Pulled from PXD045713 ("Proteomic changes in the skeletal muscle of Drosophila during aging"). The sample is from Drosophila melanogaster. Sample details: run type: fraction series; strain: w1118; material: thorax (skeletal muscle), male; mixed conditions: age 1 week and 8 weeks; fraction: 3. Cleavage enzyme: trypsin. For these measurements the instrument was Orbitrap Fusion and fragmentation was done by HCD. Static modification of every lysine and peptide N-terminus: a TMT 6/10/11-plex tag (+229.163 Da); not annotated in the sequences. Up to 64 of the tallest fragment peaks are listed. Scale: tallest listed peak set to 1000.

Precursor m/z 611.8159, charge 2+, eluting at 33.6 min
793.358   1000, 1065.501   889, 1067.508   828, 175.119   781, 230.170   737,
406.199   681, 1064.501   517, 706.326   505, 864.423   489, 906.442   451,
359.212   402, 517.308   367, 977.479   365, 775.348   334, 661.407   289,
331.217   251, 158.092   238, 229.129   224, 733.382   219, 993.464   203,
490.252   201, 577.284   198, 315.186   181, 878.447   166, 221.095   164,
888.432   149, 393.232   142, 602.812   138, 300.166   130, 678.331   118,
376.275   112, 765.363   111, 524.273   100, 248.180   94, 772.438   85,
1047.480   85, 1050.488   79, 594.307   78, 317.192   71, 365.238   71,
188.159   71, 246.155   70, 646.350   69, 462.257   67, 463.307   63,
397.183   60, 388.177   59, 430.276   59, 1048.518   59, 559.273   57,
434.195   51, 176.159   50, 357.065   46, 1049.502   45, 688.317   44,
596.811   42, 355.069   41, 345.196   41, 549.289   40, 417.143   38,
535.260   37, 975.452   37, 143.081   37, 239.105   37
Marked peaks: 143.081 = int(AA), 158.092 = y1-NH3, 175.119 = y1, 229.129 = y2-NH3, 230.170 = tag ion, 246.155 = y2, 300.166 = y3-NH3, 317.192 = y3, 331.217 = a1, 359.212 = b1, 430.276 = y4, 462.257 = a2, 490.252 = b2, 517.308 = y5, 549.289 = a3, 559.273 = b3-H2O, 577.284 = b3, 602.812 = prec-H2O^2+, 646.350 = y6, 678.331 = a4, 688.317 = b4-H2O, 706.326 = b4, 733.382 = y7, 765.363 = a5, 775.348 = b5-H2O, 793.358 = b5, 864.423 = y8, 878.447 = a6, 888.432 = b6-H2O, 906.442 = b6, 977.479 = b7, 1048.518 = b8
Assignment: EMSESLAAR
ID confidence: very high
Modifications: only the fixed ones
Formula: C47[13C]4H88N13[15N]O18S
Calculated monoisotopic mass: 1221.6226 Da
Precursor error: -4.4 ppm
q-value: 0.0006
Organism: Drosophila melanogaster
Stretches of unproven order: none